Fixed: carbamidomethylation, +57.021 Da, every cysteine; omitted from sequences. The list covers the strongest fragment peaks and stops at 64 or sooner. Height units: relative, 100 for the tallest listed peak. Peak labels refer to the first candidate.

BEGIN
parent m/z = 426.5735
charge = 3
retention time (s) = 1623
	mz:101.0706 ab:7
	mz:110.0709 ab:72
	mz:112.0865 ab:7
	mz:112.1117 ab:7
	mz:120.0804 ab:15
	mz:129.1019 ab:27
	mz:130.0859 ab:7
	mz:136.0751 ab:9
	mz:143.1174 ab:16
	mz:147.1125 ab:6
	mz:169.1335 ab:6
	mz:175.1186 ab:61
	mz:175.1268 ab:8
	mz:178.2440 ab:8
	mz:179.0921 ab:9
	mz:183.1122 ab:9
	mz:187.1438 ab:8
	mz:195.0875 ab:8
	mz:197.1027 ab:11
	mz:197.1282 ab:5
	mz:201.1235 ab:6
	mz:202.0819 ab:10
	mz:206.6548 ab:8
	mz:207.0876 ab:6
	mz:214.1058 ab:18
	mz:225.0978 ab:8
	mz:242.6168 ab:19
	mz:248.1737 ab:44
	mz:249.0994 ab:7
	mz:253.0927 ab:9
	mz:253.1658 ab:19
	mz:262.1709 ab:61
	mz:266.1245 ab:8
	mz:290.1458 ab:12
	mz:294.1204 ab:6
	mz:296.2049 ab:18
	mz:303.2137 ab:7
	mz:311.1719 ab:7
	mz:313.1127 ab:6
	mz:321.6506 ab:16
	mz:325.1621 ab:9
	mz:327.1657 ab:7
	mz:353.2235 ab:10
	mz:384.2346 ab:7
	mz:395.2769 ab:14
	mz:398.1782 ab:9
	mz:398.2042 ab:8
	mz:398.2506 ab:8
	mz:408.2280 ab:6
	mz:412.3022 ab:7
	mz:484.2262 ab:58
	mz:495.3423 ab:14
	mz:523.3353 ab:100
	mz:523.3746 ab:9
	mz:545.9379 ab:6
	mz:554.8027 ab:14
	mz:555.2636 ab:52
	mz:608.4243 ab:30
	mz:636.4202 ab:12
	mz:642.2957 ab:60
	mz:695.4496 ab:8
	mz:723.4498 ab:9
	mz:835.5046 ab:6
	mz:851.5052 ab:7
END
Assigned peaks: 175.1186 -> y1 +R; 290.1458 -> y2 +D; 214.1058 -> y3^2 +H; 484.2262 -> y4 +G; 242.6168 -> y4^2; 555.2636 -> y5 +A; 642.2957 -> y6 +S; 321.6506 -> y6^2; 296.2049 -> b2 +[Delta:H(2)C(2)]-IR; 395.2769 -> b3 +V; 523.3353 -> b4 +Q; 262.1709 -> b4^2; 636.4202 -> b5 +I; 723.4498 -> b6 +S; 851.5052 -> b8 +AG; 253.1658 -> b4-H2O^2; 353.2235 -> b6-H2O^2; 112.1117 -> a1; 495.3423 -> a4; 608.4243 -> a5; 183.1122 -> int(IS-H2O); 195.0875 -> int(GH); 201.1235 -> int(IS); 225.0978 -> int(HD-CO); 253.0927 -> int(HD); 266.1245 -> int(AGH); 384.2346 -> int(RVQ); 101.0706 -> imm. Q; 110.0709 -> imm. H; 112.0865 -> imm. R-NH3
Putative peptide: [Delta:H(2)C(2)]-IRVQISAGHDR
Posterior probability: 0.75
Other candidates: another sequence or form [0.25]
Neutral mass: 1276.699 Da

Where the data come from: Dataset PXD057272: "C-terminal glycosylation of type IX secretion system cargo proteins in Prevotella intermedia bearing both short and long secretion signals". Source species: Prevotella intermedia ATCC 25611 = DSM 20706. Cleavage enzyme: trypsin. MS used: Orbitrap Fusion Lumos.